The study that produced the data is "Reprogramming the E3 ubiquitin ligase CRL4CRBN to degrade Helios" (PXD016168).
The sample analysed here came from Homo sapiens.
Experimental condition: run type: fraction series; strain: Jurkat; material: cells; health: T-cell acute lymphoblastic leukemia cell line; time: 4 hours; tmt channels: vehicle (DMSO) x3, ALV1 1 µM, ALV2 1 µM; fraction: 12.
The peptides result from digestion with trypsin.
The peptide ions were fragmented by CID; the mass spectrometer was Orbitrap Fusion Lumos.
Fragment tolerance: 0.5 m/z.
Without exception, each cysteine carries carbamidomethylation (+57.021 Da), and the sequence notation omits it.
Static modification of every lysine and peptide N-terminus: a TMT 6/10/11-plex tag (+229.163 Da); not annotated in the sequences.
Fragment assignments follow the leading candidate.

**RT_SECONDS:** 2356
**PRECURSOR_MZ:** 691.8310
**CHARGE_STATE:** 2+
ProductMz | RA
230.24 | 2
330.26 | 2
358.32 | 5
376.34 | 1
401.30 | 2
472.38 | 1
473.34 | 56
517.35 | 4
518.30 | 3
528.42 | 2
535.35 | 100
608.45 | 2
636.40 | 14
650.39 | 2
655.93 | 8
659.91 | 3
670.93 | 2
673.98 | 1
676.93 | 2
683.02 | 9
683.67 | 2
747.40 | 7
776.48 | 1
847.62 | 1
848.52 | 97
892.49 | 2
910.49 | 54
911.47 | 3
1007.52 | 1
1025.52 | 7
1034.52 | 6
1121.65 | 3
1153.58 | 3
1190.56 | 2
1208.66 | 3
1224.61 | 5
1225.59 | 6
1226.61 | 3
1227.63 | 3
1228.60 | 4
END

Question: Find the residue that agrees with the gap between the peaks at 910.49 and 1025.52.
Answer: Observed difference: 115.03. Matching residue: aspartate (D). Residue mass: 115.03.

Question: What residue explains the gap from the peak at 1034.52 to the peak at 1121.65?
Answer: Observed difference: 87.13. Matching residue: serine (S). Residue mass: 87.03.

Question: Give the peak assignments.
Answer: 535.35 = y4 | 747.40 = y6 +PD | 910.49 = y7 +Y | 1025.52 = y8 +D | 358.32 = b1 +Q | 473.34 = b2 +D | 636.40 = b3 +Y | 848.52 = b5 +PD | 1034.52 = b6 +W | 1121.65 = b7 +S | 1208.66 = b8 +S | 517.35 = y4-H2O | 892.49 = y7-H2O | 1007.52 = y8-H2O | 1190.56 = b8-H2O | 330.26 = a1 | 608.45 = a3 | 683.02 = prec-H2O(2+) | 911.47 = y7 iso1

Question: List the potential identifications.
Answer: QDYPDWSSR, 99%

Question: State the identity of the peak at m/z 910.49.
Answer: Peak at m/z 910.49, assigned y7: the last 7 residues (YPDWSSR), charge 1+.

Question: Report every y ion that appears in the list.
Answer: y4, y6, y7 and y8.